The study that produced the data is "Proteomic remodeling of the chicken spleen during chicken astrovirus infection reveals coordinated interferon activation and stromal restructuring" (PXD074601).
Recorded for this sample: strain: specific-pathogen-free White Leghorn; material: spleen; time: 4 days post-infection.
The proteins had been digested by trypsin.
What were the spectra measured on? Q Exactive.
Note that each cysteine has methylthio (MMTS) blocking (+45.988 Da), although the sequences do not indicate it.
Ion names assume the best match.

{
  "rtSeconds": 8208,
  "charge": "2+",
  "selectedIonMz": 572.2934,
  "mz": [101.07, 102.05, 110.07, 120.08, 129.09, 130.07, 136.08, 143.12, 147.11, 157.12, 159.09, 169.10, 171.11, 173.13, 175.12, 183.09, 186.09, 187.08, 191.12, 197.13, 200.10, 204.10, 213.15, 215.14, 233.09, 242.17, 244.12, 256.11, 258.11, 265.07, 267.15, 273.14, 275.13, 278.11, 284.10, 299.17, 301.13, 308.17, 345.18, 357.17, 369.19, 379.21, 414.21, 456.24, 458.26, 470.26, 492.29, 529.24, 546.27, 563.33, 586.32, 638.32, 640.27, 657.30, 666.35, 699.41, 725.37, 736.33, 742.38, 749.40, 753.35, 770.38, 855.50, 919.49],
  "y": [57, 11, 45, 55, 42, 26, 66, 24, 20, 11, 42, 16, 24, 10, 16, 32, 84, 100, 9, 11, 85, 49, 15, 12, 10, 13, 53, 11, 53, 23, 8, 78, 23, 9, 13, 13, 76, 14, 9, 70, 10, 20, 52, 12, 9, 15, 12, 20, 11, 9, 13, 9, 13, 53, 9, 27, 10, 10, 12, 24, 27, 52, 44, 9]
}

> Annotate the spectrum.
159.09 = imm. W | 186.09 = y2-H2O | 204.10 = y2 | 273.14 = a2 | 275.13 = y3 | 284.10 = b2-NH3 | 299.17 = VAQ internal | 301.13 = b2 | 357.17 = y4-NH3 | 414.21 = b3 | 456.24 = DQIV internal | 470.26 = y5-NH3 | 529.24 = b4 | 640.27 = b5-NH3 | 657.30 = b5 | 753.35 = b6-NH3 | 770.38 = b6

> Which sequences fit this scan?
NWIDQIVAQG
Match confidence: 99%

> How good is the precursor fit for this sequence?
theoretical_mz=572.2933; error=+0.2 ppm.

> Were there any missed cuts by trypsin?
No.

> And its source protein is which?
Chymotrypsin like (CTRL, A0A8V0ZU28), residues 255 to 264.

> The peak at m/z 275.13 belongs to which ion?
m/z 275.13 represents y3, namely the last 3 residues (AQG), charge 1+.